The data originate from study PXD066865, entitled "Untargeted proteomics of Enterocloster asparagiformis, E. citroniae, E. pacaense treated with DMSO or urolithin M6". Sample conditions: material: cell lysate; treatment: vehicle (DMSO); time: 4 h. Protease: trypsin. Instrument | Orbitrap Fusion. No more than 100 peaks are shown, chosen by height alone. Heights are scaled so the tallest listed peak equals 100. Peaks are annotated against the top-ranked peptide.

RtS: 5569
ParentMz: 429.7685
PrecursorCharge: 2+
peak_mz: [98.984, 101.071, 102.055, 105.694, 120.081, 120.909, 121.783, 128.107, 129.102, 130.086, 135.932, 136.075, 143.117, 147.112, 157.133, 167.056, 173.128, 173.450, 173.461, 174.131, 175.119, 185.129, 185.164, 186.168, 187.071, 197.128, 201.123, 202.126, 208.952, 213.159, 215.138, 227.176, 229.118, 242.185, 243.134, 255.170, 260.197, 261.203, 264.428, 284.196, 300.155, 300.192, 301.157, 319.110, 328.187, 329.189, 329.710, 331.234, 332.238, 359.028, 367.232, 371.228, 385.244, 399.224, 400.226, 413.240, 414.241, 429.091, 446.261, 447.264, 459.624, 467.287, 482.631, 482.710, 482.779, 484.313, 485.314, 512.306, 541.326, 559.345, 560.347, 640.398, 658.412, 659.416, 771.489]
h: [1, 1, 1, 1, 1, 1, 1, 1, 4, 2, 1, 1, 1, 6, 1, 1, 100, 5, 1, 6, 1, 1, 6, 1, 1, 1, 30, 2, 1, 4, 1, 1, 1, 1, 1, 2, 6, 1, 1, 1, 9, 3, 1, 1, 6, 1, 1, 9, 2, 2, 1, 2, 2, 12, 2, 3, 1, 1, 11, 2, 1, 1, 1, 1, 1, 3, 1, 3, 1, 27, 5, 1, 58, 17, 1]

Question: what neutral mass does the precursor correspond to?
857.522 Da, i.e. (m/z − 1.00728) × 2.

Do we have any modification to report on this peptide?
No modification to report.

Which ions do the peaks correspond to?
129.102 y1-H2O, 130.086 y1-NH3, 147.112 y1, 157.133 AL-CO internal, 173.128 a2, 174.131 a2 M+1, 185.129 AL internal, 185.164 LV-CO internal, 186.168 LV-CO internal M+1, 187.071 DA internal, 201.123 b2, 202.126 b2 M+1, 213.159 LV internal, 229.118 LD internal, 242.185 y2-H2O, 260.197 y2, 261.203 y2 M+1, 300.155 LDA internal, 300.192 b3, 301.157 LDA internal M+1, 328.187 VLD internal, 329.189 VLD internal M+1, 329.710 y6 2+, 331.234 y3, 332.238 y3 M+1, 399.224 VLDA internal, 400.226 VLDA internal M+1, 413.240 LDAL internal, 414.241 LDAL internal M+1, 446.261 y4, 447.264 y4 M+1, 559.345 y5, 560.347 y5 M+1, 640.398 y6-H2O, 658.412 y6, 659.416 y6 M+1, 771.489 y7

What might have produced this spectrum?
SLVLDALK
Estimated confidence: almost certain
Other possibilities: none in contention